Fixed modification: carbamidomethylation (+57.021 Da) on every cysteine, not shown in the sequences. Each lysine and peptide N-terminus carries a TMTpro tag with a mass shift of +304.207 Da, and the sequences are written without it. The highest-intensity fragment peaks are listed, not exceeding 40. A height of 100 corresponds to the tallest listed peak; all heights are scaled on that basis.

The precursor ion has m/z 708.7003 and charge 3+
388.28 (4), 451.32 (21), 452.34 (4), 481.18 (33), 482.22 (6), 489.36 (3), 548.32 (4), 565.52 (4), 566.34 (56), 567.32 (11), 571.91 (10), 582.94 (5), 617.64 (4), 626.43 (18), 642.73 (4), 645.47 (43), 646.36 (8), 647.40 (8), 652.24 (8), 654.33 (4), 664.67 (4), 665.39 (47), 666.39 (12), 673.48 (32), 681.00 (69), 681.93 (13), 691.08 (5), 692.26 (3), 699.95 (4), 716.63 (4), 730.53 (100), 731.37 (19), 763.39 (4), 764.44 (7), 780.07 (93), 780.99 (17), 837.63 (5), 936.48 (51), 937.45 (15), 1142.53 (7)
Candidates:
#1 M[Oxidation]EAEDYVMAVVDK, 0.65
#2 MEAEDYVM[Oxidation]AVVDK, 0.35
Localization is not certain.
Source protein: Microtubule-associated protein 1B (MAP1B, P46821)
Location: 1039-1051
Organism: Homo sapiens
Measured neutral mass: 2123.079 Da
Peak annotations (first sequence):
451.32 y1
548.32 y2-H2O
566.34 y2
567.32 y2 iso1
645.47 b8++
647.40 y3-H2O
652.24 b3
665.39 y3
666.39 y3 iso1
681.00 b9++
730.53 b10++
764.44 y4
780.07 b11++

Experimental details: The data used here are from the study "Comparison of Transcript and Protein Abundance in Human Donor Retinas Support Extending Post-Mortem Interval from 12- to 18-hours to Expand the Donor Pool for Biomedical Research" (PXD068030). Source organism: Homo sapiens. Conditions of this sample: material: retina (macular punch inferior to fovea); mixed in multiplex: post-mortem interval 12 h and 18 h, 7 donors; fraction: high pH fraction 22% acetonitrile. Digestion was done with trypsin. Measured on Orbitrap Eclipse (CID). Fragment tolerance: 0.5 m/z.